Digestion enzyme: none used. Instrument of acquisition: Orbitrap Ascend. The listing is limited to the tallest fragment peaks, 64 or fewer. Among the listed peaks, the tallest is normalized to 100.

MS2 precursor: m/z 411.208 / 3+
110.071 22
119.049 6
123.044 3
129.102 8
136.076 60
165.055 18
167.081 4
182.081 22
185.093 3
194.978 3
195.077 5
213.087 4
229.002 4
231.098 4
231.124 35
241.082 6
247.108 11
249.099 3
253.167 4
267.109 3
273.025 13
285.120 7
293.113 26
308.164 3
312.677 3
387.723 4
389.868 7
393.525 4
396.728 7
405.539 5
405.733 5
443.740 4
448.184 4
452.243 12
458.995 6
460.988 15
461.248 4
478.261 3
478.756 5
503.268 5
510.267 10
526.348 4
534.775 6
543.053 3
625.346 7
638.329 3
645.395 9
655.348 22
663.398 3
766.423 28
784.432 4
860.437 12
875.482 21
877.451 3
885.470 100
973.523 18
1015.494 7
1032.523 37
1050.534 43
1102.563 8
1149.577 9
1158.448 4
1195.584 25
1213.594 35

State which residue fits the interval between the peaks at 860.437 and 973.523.
The match is leucine or isoleucine (L/I): gap 113.086, residue mass 113.084.

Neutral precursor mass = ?
1230.602 Da, found by subtracting 1.00728 from the m/z and multiplying the difference by 3.

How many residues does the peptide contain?
9 residues in total.

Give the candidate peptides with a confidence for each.
#1 EELRQKHEY | 0.99

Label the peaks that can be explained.
110.071 -> imm. H, 136.076 -> imm. Y, 182.081 -> y1, 231.098 -> a2, 241.082 -> b2-H2O, 249.099 -> int. HE-H2O, 267.109 -> int. HE, 293.113 -> y2-H2O, 448.184 -> y3, 452.243 -> b7-H2O^2+, 461.248 -> b7^2+, 478.261 -> y7-H2O^2+, 478.756 -> y7-NH3^2+, 510.267 -> b4-H2O, 526.348 -> int. LRQK, 638.329 -> b5-H2O, 766.423 -> b6-H2O, 784.432 -> b6, 860.437 -> y6, 973.523 -> y7, 1032.523 -> b8-H2O, 1050.534 -> b8, 1102.563 -> y8

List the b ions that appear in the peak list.
b6, b7 and b8.

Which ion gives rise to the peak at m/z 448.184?
Assignment for m/z 448.184: y3, i.e. the last 3 residues (HEY), charge 1+.

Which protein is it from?
Protein TASOR (TASOR, Q9UK61), residues 806 to 814.